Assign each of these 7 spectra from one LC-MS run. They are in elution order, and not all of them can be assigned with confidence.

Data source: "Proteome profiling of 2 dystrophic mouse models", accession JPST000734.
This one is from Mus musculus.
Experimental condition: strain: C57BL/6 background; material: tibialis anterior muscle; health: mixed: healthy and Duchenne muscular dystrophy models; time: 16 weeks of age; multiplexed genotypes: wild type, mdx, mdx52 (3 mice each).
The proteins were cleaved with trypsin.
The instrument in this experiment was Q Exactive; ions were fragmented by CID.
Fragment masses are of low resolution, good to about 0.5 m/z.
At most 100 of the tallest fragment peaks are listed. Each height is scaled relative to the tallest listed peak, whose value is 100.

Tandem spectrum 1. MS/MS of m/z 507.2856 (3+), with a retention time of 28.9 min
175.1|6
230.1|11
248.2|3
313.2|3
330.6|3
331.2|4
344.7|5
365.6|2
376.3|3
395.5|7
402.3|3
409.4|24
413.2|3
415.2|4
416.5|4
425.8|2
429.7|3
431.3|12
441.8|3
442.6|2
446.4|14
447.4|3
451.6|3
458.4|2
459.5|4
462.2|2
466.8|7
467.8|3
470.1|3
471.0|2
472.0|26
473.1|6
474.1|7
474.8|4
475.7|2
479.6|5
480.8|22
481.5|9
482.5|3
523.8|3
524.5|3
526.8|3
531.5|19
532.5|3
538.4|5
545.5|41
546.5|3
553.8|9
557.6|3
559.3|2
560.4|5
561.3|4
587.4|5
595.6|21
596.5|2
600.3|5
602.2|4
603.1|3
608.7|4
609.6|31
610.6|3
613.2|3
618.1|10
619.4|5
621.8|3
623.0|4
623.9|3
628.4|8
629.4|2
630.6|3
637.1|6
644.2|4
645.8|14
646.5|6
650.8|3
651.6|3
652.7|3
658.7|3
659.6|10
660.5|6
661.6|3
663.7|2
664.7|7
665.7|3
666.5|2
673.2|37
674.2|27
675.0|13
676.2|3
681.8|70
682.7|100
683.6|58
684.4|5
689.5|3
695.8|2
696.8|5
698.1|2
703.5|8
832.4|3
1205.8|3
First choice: [TMT6plex]-TK[TMT6plex]EE[Methyl]EQQR
How sure: probable, 85%
Fragment matches: b5^2 (545.5), b7^2 (673.2), b6^2 (609.6), b4-H2O^2 (472.0), b3^2 (409.4), b4^2 (480.8), y7^2 (595.6), y3 (431.3), y1 (175.1), y4 (560.4), b1 (331.2), y6 (832.4)

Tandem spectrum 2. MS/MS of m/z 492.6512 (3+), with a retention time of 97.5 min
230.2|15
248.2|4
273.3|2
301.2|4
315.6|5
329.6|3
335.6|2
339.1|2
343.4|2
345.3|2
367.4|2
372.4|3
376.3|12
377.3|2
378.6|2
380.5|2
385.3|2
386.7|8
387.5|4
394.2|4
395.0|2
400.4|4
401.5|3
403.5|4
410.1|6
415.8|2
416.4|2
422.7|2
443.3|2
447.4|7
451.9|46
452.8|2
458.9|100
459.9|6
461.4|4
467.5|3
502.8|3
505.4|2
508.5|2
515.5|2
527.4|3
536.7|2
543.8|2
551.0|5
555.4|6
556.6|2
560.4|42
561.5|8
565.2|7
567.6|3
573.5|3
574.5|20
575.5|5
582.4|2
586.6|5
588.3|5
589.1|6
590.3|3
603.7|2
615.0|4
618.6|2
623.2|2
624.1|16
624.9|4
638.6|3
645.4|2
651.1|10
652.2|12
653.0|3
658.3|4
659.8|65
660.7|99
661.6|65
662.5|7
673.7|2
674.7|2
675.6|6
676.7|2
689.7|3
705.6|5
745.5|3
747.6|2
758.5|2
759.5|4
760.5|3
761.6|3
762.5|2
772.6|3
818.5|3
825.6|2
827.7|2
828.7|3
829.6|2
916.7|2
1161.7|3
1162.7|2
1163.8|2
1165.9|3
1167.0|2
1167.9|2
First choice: unidentified

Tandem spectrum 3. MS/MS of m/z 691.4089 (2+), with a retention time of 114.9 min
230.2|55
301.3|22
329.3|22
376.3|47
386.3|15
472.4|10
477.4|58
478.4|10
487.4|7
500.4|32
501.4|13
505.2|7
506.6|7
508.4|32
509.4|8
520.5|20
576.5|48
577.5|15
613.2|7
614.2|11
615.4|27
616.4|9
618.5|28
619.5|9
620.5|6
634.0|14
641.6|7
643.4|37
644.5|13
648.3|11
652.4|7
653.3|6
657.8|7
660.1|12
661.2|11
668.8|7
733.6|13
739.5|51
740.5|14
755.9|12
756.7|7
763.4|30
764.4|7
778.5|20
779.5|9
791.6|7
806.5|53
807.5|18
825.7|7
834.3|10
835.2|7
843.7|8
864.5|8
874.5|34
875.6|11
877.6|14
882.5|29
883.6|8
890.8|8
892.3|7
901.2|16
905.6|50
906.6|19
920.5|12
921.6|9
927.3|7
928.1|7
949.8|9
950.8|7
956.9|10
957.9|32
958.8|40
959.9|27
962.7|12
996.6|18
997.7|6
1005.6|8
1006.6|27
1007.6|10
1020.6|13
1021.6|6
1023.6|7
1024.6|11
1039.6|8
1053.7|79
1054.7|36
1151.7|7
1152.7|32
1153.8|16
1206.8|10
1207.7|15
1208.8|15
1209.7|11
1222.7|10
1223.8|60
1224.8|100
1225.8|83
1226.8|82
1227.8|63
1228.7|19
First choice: [TMT6plex]-VGNE[Methyl]YVTK[TMT6plex]
How sure: probable, 90%
Fragment matches: y7 (1053.7), y2 (477.4), b5 (806.5), y4 (739.5), b6 (905.6), y3 (576.5), y1 (376.3), b4 (643.4), y7 isotope (1054.7), b3 (500.4), y5 (882.5), b7 (1006.6), a4 (615.4), b1 (329.3), a1 (301.3), a5 (778.5), b6 isotope (906.6), b5 isotope (807.5), y6 (996.6), y3 isotope (577.5), b2 (386.3), a6 (877.6), y4 isotope (740.5), b4 isotope (644.5), b3 isotope (501.4), b7 isotope (1007.6), a3 (472.4), y2 isotope (478.4), y5 isotope (883.6), y5-H2O (864.5), y6 isotope (997.7)

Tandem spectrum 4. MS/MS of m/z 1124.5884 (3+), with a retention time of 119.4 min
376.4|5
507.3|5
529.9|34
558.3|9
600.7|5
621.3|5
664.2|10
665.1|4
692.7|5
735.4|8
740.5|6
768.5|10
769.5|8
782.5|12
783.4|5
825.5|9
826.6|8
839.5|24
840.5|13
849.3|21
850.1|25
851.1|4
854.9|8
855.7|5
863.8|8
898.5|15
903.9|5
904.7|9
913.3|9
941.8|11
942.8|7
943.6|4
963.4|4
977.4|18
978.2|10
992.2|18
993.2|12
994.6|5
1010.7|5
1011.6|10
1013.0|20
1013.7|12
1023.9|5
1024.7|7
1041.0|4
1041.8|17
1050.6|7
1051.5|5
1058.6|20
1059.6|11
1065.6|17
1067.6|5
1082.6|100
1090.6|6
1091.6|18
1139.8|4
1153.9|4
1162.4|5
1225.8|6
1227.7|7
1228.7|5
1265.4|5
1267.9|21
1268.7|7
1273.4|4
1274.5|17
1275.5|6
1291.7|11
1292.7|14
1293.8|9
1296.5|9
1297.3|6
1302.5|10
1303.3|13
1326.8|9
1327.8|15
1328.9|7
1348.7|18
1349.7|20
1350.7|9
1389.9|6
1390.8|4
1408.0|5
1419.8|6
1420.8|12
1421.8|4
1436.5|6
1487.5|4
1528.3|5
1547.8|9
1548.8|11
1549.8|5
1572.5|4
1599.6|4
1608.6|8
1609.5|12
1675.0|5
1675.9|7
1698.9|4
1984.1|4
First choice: [TMT6plex]-GP[Oxidation]K[TMT6plex]GENGIVGPTGSVGAAGPSGPNGPP[Oxidation]GPVGSR
How sure: possible, 55%
Fragment matches: y9 (839.5), b18^2 (1013.0), y15 (1348.7), b17^2 (977.4), y9 isotope (840.5), y8 (782.5), y14 (1291.7), b16^2 (941.8), b9^2 (664.2), b9 (1326.8), b7^2 (558.3), y18 (1547.8), b15^2 (913.3), b14^2 (863.8), y11 (1050.6), b8 (1227.7), y16 (1419.8), y12-NH3 (1090.6), b3-NH3 (740.5), b8 isotope (1228.7), y11 isotope (1051.5), y8 isotope (783.4), b32^2 (1599.6)

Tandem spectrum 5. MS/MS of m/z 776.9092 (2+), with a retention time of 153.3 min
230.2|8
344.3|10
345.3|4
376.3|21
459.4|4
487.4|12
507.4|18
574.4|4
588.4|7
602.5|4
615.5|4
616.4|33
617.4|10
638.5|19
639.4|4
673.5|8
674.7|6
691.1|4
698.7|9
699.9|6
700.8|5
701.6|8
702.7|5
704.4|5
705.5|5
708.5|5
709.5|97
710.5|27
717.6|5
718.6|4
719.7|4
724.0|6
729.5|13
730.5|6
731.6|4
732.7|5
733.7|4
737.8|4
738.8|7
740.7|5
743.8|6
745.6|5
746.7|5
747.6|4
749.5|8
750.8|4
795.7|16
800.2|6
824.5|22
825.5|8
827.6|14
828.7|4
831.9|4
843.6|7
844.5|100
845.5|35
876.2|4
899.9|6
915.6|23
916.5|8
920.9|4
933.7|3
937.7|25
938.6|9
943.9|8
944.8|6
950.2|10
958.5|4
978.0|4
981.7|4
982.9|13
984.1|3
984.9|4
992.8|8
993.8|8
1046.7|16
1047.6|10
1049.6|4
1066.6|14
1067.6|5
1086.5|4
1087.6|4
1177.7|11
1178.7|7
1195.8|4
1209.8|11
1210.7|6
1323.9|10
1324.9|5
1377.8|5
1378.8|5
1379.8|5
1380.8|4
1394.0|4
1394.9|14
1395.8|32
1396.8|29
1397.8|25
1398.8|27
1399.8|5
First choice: [TMT6plex]-NE[Methyl]ELDAMMK[TMT6plex]
How sure: probable, 90%
Fragment matches: b5 (844.5), y4 (709.5), b5 isotope (845.5), b3 (616.4), y4 isotope (710.5), y6 (937.7), b6 (915.6), y5 (824.5), y1 (376.3), y3 (638.5), y2 (507.4), b7 (1046.7), y7 (1066.6), b5-NH3 (827.6), b4 (729.5), b2 (487.4), b8 (1177.7), y8 (1209.8), b7 isotope (1047.6), b3 isotope (617.4), b1 (344.3), y6 isotope (938.6), y5 isotope (825.5), b6 isotope (916.5), a3 (588.4), b8 isotope (1178.7), b4 isotope (730.5), y8 isotope (1210.7), y7 isotope (1067.6), a2 (459.4), y3 isotope (639.4), y7-NH3 (1049.6), b5-NH3 isotope (828.7)

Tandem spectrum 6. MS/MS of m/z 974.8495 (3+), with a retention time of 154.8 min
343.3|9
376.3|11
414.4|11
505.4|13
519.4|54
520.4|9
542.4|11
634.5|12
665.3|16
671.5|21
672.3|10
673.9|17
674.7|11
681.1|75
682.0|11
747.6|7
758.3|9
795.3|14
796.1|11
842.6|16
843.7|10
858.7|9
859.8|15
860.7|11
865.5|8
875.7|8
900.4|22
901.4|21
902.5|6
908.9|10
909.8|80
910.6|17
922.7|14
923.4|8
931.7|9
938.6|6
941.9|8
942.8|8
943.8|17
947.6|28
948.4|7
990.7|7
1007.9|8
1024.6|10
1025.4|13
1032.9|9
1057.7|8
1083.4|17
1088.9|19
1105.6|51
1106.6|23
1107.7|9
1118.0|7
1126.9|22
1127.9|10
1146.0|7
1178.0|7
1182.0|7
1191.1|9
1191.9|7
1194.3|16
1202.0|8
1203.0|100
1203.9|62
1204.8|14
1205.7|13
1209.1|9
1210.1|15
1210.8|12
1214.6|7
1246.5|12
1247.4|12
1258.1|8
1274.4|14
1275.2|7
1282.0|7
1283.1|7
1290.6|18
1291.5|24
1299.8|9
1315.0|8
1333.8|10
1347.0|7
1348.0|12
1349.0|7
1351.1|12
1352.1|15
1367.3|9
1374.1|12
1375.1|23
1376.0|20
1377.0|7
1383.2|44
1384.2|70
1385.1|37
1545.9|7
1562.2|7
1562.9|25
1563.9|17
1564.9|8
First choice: [TMT6plex]-LAQESTMDVENDK[TMT6plex]QQLDE[Methyl]K[TMT6plex]
How sure: probable, 85%
Other candidates: [TMT6plex]-LAQESTMDVENDK[TMT6plex]QQLD[Methyl]EK[TMT6plex], unlikely, 5%
Fragment matches (first sequence): b17^2 (1203.0), y11^2 (909.8), y7^2 (681.1), y2 (519.4), b8 (1105.6), b12 (1562.9), b8 isotope (1106.6), y15^2 (1126.9), b4 (671.5), b15^2 (1088.9), y18^2 (1290.6), b12 isotope (1563.9), y14^2 (1083.4), b6-NH3 (842.6), b18^2 (1274.4), y3 (634.5), y1 (376.3), b3 (542.4), b2 (414.4), b10 (1333.8), b14^2 (1024.6), b4 isotope (672.3), b6-NH3 isotope (843.7), y2 isotope (520.4), y13^2 (1032.9), b1 (343.3), b5 (758.3), y16^2 (1191.1), y5 (875.7), y4 (747.6), b7 (990.7)

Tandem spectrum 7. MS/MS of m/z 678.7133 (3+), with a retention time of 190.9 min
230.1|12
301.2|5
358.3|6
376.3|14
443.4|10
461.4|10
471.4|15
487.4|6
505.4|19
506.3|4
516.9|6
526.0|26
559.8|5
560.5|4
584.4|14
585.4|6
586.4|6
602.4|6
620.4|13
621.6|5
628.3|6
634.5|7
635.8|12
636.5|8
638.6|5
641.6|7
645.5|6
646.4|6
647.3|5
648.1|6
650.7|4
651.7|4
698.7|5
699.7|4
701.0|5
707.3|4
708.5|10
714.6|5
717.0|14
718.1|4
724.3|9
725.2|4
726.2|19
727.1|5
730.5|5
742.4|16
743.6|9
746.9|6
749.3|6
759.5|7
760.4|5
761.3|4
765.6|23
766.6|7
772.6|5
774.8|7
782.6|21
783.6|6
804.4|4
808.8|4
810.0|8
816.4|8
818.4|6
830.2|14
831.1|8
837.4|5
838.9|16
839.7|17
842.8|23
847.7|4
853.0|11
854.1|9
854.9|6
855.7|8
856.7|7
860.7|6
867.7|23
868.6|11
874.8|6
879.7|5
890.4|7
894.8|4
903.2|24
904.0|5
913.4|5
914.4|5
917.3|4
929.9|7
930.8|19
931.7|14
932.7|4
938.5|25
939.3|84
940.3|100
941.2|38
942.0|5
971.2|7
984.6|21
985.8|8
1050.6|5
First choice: unidentified